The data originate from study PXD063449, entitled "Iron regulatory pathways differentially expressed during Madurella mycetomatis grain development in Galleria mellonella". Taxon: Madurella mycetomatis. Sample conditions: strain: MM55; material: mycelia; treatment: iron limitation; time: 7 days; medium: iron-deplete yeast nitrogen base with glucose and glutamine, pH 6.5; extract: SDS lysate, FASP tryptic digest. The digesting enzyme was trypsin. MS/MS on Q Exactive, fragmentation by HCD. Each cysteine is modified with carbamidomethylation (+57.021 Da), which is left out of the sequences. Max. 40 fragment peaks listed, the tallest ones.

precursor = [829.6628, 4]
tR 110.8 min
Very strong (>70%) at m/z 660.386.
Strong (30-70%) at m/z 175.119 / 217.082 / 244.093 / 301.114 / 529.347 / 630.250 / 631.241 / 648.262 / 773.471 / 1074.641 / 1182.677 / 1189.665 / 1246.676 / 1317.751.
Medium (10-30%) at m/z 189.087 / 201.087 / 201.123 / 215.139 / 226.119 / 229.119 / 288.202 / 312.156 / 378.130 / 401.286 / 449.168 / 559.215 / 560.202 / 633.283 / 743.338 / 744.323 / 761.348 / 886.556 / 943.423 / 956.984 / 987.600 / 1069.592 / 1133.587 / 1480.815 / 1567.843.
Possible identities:
1. QAFDDAIAELDTLSEESYKDSTLIMQLLR, 99%
Modifications: none | Elemental formula: C144H231N35O52S | Calculated mass: 3314.6228 Da | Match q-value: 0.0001 | Protein match: DNA damage checkpoint protein rad24 (MMYC01_205052, A0A175W2D6) | Residues: 205-233 | Precursor neutral mass: 3314.622 Da
Peak labels: y1+ at 175.119; y2+ at 288.202; y3+ at 401.286; y4+ at 529.347; y5+ at 660.386; y6+ at 773.471; y7+ at 886.556; y8+ at 987.600; y9+ at 1074.641; y10+ at 1189.665; y11+ at 1317.751; y12+ at 1480.815; y13+ at 1567.843; y16++ at 956.984; b6+ at 648.262; b7+ at 761.348; b5-H2O+ at 559.215; b5-NH3+ at 560.202; b6-H2O+ at 630.250; b6-NH3+ at 631.241; b7-H2O+ at 743.338; b7-NH3+ at 744.323; b9-H2O+ at 943.423; int(ST) at 189.087; int(AE) at 201.087; int(LS) at 201.123; int(TL) at 215.139; int(DT) at 217.082; int(LD) at 229.119; int(FDD) at 378.130; int(AFDD) at 449.168